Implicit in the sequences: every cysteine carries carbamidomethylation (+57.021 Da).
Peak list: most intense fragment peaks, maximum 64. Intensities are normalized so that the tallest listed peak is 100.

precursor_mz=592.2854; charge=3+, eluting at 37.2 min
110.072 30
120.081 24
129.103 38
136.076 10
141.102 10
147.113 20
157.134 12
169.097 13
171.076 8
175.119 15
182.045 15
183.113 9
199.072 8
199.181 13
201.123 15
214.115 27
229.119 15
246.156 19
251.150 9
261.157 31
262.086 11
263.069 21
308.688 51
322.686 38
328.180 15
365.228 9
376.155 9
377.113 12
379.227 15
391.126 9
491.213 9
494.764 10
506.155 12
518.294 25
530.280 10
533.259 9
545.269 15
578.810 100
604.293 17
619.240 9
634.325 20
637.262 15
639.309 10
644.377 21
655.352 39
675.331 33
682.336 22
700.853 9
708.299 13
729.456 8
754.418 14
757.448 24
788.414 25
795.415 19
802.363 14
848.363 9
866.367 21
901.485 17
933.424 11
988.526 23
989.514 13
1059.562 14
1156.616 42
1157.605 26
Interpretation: IDM(ox)NEPASFVHGTVGGK - confident
Elemental formula: C76H119N21O26S
Calculated monoisotopic mass: 1773.8356 Da
Matched intensity: 46%
Bond coverage: 11 of 16
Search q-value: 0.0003
Measured neutral mass: 1773.834 Da
Termini: one end was not made by the enzyme
Residues whose order the peaks leave open: I1-D2, N4-E5, G12-V14
Peak labels:
y1: 147.113
y3: 261.157
y6: 518.294
y7: 655.352
y7++: 328.180
y8: 754.418
y9: 901.485
y10: 988.526
y10++: 494.764
y11: 1059.562
y11++: 530.280
y12: 1156.616
y12++: 578.810
b2: 229.119
b3: 376.155
b5: 619.240
y1-H2O: 129.103
y13-H2O++: 634.325
a2: 201.123
internal-DM(ox)N: 377.113
internal-M(ox)NE: 391.126
internal-DM(ox)NE: 506.155
immonium H: 110.072
immonium F: 120.081

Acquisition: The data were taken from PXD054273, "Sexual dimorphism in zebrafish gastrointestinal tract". organism=Danio rerio. Sample conditions: material: gastrointestinal tract. Digestion protease: trypsin. MS/MS on Q Exactive HF, fragmentation by HCD.